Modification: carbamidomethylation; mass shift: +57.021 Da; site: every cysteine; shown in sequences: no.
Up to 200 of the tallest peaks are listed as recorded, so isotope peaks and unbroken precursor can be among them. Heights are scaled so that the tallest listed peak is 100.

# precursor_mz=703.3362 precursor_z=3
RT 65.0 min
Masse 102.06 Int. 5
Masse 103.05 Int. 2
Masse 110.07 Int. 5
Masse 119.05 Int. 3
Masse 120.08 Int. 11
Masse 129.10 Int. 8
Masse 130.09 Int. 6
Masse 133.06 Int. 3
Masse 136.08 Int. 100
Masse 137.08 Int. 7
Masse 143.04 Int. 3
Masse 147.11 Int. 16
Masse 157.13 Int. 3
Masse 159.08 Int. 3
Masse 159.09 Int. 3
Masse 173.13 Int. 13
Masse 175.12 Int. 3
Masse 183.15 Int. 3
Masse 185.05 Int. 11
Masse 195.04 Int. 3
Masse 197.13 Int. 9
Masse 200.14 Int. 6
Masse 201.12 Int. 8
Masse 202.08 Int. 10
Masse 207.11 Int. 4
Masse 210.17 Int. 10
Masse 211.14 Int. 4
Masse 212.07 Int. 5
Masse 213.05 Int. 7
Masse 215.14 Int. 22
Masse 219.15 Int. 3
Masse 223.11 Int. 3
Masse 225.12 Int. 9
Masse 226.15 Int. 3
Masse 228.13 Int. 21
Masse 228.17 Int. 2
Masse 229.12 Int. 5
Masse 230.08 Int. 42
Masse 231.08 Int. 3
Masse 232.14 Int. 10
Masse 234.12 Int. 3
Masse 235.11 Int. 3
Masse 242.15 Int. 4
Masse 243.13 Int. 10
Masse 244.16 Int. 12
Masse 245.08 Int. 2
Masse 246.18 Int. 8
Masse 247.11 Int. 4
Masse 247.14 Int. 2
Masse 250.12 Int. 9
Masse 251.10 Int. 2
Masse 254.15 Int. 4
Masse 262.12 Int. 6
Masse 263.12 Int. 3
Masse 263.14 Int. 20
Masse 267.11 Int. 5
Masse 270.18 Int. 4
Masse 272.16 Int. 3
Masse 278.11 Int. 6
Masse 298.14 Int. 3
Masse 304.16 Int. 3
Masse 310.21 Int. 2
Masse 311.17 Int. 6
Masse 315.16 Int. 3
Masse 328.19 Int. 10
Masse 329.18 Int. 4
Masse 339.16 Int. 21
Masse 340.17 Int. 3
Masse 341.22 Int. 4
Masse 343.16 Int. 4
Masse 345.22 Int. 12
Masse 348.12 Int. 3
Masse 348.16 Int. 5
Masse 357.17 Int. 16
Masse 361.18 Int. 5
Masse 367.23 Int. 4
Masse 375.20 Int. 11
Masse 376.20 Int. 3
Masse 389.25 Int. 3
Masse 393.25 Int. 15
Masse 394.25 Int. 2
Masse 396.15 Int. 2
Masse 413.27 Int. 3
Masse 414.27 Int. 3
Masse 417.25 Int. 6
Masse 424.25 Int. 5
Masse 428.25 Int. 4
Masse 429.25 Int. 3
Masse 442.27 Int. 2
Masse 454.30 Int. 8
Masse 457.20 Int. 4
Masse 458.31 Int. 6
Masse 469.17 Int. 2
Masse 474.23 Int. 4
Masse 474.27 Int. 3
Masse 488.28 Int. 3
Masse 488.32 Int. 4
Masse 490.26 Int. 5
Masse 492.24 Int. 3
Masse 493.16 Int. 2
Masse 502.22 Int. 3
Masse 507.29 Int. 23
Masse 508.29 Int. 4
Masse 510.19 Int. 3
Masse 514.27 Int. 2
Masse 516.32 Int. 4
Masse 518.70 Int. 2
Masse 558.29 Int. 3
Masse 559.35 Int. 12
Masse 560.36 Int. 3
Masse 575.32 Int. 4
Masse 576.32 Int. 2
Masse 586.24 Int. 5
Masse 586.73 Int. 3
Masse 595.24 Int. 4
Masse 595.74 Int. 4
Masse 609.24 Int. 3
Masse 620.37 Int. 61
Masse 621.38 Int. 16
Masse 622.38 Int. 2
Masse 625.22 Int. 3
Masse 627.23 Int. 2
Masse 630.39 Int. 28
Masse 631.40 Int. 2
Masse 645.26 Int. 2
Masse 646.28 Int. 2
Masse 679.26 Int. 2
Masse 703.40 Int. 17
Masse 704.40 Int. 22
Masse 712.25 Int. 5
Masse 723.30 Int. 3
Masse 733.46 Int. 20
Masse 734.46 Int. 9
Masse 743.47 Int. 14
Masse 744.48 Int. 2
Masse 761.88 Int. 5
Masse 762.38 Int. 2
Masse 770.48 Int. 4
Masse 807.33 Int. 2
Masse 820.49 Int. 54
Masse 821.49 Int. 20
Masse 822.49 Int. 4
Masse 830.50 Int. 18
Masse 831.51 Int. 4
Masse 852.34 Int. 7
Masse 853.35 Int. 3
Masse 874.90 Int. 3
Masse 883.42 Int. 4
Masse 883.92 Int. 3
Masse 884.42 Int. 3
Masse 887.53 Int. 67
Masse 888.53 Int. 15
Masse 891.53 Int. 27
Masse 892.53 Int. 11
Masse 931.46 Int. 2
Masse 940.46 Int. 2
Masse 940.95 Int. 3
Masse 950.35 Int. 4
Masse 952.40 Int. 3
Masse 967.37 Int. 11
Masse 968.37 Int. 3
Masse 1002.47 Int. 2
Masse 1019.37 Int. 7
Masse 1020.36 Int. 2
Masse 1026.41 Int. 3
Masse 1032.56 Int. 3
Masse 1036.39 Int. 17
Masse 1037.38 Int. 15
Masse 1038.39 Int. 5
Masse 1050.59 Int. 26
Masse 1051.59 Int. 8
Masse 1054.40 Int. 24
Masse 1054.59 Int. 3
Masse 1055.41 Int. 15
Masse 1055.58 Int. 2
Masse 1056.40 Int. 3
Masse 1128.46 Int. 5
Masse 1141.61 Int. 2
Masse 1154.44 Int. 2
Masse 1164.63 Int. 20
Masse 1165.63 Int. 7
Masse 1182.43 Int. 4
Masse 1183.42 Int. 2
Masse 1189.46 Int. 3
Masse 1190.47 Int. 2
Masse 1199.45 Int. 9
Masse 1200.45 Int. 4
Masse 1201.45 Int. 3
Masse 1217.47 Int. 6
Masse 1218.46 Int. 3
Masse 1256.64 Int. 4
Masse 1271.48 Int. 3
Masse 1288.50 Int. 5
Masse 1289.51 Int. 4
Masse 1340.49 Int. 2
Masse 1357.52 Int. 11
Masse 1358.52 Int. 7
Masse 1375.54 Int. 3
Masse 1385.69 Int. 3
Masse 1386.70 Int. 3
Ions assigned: [(102.06, "E immonium"), (110.07, "H immonium"), (120.08, "F immonium"), (129.10, "y1-H2O"), (130.09, "y1-NH3"), (136.08, "Y immonium"), (137.08, "Y immonium 13C"), (147.11, "y1"), (159.08, "int AS"), (173.13, "int SI-CO"), (197.13, "y3²⁺"), (200.14, "int NI-CO"), (201.12, "int SI"), (202.08, "a2"), (207.11, "int YA-CO"), (212.07, "b2-H2O"), (213.05, "b2-NH3"), (219.15, "int FV-CO"), (223.11, "int SY-CO"), (228.13, "int NI"), (228.17, "y2-H2O"), (230.08, "b2"), (231.08, "b2 13C"), (234.12, "int NF-CO"), (235.11, "int YA"), (245.08, "int ED"), (246.18, "y2"), (247.14, "int FV"), (251.10, "int SY"), (254.15, "y4²⁺"), (262.12, "int NF"), (267.11, "int EH"), (272.16, "int ASI"), (315.16, "a3"), (339.16, "int INE-H2O"), (340.17, "int INE-H2O 13C"), (341.22, "int ILN"), (343.16, "b3"), (357.17, "int INE"), (361.18, "int NFV"), (367.23, "y6²⁺"), (375.20, "int LNF"), (376.20, "int LNF 13C"), (393.25, "y3"), (394.25, "y3 13C"), (396.15, "int EHE"), (428.25, "int SILN"), (457.20, "b4"), (469.17, "int HEDS"), (474.27, "int LNFV"), (488.28, "int ILNF"), (490.26, "y4-NH3"), (507.29, "y4"), (508.29, "y4 13C"), (510.19, "int NEHE"), (518.70, "b9-H2O²⁺"), (609.24, "b10²⁺"), (620.37, "y5"), (621.38, "y5 13C"), (622.38, "y5 13C2"), (679.26, "b12-H2O²⁺"), (723.30, "b6"), (733.46, "y6"), (734.46, "y6 13C"), (761.88, "y13²⁺"), (762.38, "y13²⁺ 13C"), (820.49, "y7"), (821.49, "y7 13C"), (822.49, "y7 13C2"), (852.34, "b7"), (853.35, "b7 13C"), (874.90, "y15-NH3²⁺"), (883.42, "y15²⁺"), (883.92, "y15²⁺ 13C"), (884.42, "y15²⁺ 13C2"), (891.53, "y8"), (892.53, "y8 13C"), (950.35, "b8-NH3"), (967.37, "b8"), (968.37, "b8 13C"), (1026.41, "a9"), (1036.39, "b9-H2O"), (1054.40, "b9"), (1054.59, "y9"), (1055.41, "b9 13C"), (1055.58, "y9 13C"), (1199.45, "b10-H2O"), (1200.45, "b10-H2O 13C"), (1201.45, "b10-H2O 13C2"), (1217.47, "b10"), (1218.46, "b10 13C"), (1256.64, "y11"), (1271.48, "b11-NH3"), (1288.50, "b11"), (1289.51, "b11 13C"), (1357.52, "b12-H2O"), (1358.52, "b12-H2O 13C"), (1375.54, "b12"), (1385.69, "y12"), (1386.70, "y12 13C")]
Likeliest peptide: DNINEHEDSYASILNFVK
Est. probability: 99%
Also possible: none in contention
Formula: C92H138N24O33; Theoretical neutral mass: 2106.9858 Da; Precursor mass error: +0.5 ppm; Explained intensity: 57%; Bonds covered: 16 of 17; From protein: Apoptosis inhibitor 5-like (LOC116306819, A0A6P8J5X7); Location: 19-36

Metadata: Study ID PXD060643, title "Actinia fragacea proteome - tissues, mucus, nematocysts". The biological material was derived from Actinia fragacea. The sample: extract: SDT buffer protein extract, trypsin digest. Digestion was done with trypsin. Acquisition instrument: Q Exactive HF.